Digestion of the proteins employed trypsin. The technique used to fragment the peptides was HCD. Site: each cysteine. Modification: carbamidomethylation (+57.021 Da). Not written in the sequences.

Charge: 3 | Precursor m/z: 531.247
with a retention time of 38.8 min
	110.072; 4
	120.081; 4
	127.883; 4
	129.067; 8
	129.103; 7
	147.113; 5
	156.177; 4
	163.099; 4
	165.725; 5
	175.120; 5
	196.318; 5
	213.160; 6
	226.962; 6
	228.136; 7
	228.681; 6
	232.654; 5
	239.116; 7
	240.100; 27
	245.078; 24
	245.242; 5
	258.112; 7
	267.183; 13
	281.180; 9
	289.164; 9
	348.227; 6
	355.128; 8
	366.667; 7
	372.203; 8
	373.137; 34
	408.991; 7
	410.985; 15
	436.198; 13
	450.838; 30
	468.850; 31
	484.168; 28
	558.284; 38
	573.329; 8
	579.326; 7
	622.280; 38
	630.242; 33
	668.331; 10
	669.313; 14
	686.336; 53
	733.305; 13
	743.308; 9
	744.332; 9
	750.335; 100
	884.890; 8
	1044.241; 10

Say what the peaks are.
[(175.12, "y1"), (213.16, "internal LV"), (228.14, "internal VQ"), (240.10, "b2-H2O"), (245.08, "internal DE"), (258.11, "b2"), (289.16, "y2"), (355.13, "b3-H2O"), (372.20, "y3-CH4SO"), (373.14, "b3"), (436.20, "y3"), (484.17, "b4-H2O"), (558.28, "y4-CH4SO"), (622.28, "y4"), (630.24, "b5"), (686.34, "y5-CH4SO"), (733.31, "y5-NH3"), (743.31, "b6"), (750.34, "y5")]

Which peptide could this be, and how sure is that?
EQDEQLVQWM[Oxidation]NR, 0.99

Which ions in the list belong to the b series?
b2, b3, b5 and b6.

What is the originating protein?
E3 ubiquitin-protein ligase HERC2 (HERC2, O95714), residues 3928 to 3939.

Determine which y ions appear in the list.
y1, y2, y3, y4 and y5.

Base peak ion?
The peak at m/z 750.335 is assigned to y5, which represents the last 5 residues (QWMNR), charge 1+.